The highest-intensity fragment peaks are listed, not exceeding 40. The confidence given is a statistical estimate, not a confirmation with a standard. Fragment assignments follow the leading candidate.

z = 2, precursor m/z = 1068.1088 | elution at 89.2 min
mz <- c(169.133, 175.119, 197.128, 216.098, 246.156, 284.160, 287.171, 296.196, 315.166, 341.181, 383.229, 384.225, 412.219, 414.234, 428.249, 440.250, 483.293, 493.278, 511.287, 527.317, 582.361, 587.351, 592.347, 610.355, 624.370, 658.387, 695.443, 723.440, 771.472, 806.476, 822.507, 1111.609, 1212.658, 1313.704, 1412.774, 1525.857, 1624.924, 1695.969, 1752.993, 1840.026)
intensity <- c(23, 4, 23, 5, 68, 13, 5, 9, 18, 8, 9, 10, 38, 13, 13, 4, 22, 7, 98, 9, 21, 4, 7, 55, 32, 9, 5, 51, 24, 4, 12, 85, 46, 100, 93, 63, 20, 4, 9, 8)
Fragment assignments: 175.119 y1 +R, 246.156 y2 +A, 587.351 y5 +LLD, 658.387 y6 +A, 771.472 y7 +I, 1111.609 y10 +PQD, 1212.658 y11 +T, 1313.704 y12 +T, 1412.774 y13 +V, 1525.857 y14 +I, 1624.924 y15 +V, 1695.969 y16 +A, 1752.993 y17 +G, 1840.026 y18 +S, 197.128 b2 +VP, 296.196 b3 +V, 383.229 b4 +S, 440.250 b5 +G, 511.287 b6 +A, 610.355 b7 +V, 723.440 b8 +I, 822.507 b9 +V, 493.278 b6-18, 592.347 b7-18, 169.133 a2, 483.293 a6, 582.361 a7, 695.443 a8, 216.098 internal SGA, 284.160 internal PVS, 315.166 internal VSGA, 341.181 internal PVSG, 412.219 internal PVSGA
Proposed peptides:
#1 VPVSGAVIVTTPQDIALLDAR [99%]
Modifications: none; Molecular formula: C95H163N25O30; Precursor error: +1.5 ppm; Intensity explained: 92%; Backbone bonds with an ion: 15 of 20; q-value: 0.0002; Source protein: Iron-sulfur cluster carrier protein (THSYN_05800, A0A2K8U545); Protein's organism: Candidatus Thiodictyon

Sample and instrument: The biological source of the sample is Candidatus Thiodictyon syntrophicum str. Cad16. The sample: strain: Cad16T; genome: GCA_002813775.1; material: cells from in situ dialysis bag culture; medium: autotrophic Pfennig's medium II; setting: Lake Cadagno chemocline, in situ. The proteins had been digested by trypsin. Instrument: Q Exactive; fragmentation: HCD.